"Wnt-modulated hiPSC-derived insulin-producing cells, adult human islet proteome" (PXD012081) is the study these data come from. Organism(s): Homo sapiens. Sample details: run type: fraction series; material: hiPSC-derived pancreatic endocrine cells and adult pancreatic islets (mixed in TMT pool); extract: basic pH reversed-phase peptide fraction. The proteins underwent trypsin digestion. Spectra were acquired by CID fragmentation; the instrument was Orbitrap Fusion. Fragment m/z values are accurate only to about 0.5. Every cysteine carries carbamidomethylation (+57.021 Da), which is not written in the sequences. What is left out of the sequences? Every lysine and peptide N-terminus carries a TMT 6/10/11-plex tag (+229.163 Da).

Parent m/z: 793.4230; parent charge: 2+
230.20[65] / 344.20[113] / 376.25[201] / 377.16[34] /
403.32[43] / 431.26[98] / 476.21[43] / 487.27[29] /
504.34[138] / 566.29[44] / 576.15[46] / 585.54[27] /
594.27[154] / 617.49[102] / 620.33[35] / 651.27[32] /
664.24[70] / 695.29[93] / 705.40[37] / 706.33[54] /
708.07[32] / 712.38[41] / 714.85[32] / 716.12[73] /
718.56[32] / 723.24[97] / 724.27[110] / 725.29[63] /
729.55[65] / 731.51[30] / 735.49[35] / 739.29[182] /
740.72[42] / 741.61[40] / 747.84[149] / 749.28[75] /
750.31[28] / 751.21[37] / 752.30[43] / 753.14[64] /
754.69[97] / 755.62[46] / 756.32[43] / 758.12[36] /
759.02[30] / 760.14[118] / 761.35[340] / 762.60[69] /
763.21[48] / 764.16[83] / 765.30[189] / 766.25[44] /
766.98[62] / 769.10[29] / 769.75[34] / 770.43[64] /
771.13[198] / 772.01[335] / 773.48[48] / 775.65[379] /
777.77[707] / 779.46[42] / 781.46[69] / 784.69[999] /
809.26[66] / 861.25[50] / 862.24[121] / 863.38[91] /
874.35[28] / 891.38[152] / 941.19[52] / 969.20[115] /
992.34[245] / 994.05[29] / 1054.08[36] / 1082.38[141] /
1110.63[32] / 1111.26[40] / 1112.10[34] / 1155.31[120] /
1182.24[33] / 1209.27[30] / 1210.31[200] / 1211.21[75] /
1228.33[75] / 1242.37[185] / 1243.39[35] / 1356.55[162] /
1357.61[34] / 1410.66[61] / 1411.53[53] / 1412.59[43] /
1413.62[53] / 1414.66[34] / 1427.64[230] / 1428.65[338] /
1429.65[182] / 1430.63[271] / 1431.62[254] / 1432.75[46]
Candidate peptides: {"NSYTNCLQK": "very strong"}
PTMs: only the fixed ones
Formula: C62[13C]8H114N16[15N]2O21S
Mass error: -1.3 ppm
Matched intensity: 39%
Organism: Homo sapiens
Residues the ladder does not order: none
Fragment ions: 376.25 y(1) | 504.34 y(2) | 617.49 y(3) | 777.77 y(4) | 891.38 y(5) | 992.34 y(6) | 1155.31 y(7) | 1242.37 y(8) | 344.20 b(1) | 431.26 b(2) | 594.27 b(3) | 695.29 b(4) | 809.26 b(5) | 969.20 b(6) | 1082.38 b(7) | 1210.31 b(8) | 487.27 y(2)-NH3 | 874.35 y(5)-NH3 | 576.15 b(3)-H2O | 566.29 a(3) | 784.69 precursor-H2O++ | 377.16 y(1) iso1 | 1211.21 b(8) iso1 | 1243.39 y(8) iso1